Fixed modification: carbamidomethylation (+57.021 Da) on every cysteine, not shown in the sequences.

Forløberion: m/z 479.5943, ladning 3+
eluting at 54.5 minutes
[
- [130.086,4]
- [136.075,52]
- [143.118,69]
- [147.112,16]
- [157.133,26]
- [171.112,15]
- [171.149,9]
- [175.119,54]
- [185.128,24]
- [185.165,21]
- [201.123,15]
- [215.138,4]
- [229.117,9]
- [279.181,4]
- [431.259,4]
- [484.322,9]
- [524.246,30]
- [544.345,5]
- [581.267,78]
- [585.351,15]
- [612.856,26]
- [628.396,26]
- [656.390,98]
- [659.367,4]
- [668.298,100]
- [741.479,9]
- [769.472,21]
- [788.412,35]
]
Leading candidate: VMRVVALSGGYER
Posterior probability: 99%
Molecular formula: C62H105N19O18S
Calculated monoisotopic mass: 1435.7606 Da
Mass error: +0.3 ppm
Matched intensity: 81%
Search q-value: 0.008
Order not shown by the fragments: V1-V5, G10-E12
Ion assignments:
m/z 668.30: y_6
m/z 656.39: b_6
m/z 581.27: y_5
m/z 143.12: int. VA-28
m/z 175.12: y_1
m/z 136.08: imm Y
m/z 524.25: y_4
m/z 157.13: int. AL-28
m/z 628.40: a_6
m/z 185.13: int. AL
m/z 769.47: b_7
m/z 585.35: b_5
m/z 201.12: int. LS
m/z 171.11: int. VA
m/z 741.48: a_7

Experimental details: Cleavage enzyme: trypsin. Acquisition instrument: Q Exactive.